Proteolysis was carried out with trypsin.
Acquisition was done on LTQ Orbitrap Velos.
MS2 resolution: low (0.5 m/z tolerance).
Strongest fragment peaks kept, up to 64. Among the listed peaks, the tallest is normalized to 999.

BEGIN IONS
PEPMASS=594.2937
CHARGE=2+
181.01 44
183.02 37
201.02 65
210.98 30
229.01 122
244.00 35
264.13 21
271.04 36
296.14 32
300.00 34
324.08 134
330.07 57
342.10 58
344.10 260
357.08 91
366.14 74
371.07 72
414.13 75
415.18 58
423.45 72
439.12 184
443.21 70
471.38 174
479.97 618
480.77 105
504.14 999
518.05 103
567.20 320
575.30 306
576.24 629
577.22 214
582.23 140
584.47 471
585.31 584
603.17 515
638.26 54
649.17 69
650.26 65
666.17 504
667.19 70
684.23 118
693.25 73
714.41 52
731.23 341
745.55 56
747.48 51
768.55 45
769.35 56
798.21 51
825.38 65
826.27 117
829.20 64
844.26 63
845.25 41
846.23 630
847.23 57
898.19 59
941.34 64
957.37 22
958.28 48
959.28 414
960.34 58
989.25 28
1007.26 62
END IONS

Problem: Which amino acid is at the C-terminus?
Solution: Arginine, written R.

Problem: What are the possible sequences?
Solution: EVLDQVC[Carbamidomethyl]YR[Label:13C(6)], 99%

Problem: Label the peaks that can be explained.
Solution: y1 = 181.01, y2 = 344.10, y3 = 504.14, y4 = 603.17, y5 = 731.23, y5++ = 366.14, y6 = 846.23, y7 = 959.28, y7++ = 479.97, b2 = 229.01, b3 = 342.10, b6 = 684.23, b7 = 844.26, b8 = 1007.26, y6-NH3 = 829.20, y7-H2O = 941.34, y7-H2O++ = 471.38, b2-H2O = 210.98, b3-H2O = 324.08, b4-H2O = 439.12, b5-H2O = 567.20, b6-H2O = 666.17, b7-H2O = 826.27, b8-H2O = 989.25, a2 = 201.02, p-H2O++ = 585.31, b7 13C = 845.25, y6 13C = 847.23, y7 13C = 960.34

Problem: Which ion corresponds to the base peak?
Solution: The ion at m/z 504.14 is y3, corresponding to the last 3 residues (CYR), charge 1+.

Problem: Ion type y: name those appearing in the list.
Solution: y1, y2, y3, y4, y5, y6 and y7.

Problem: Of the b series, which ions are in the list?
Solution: b2, b3, b6, b7 and b8.

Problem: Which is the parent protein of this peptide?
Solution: Splicing factor 3A subunit 1 (SF3A1, Q15459), residues 238 to 246.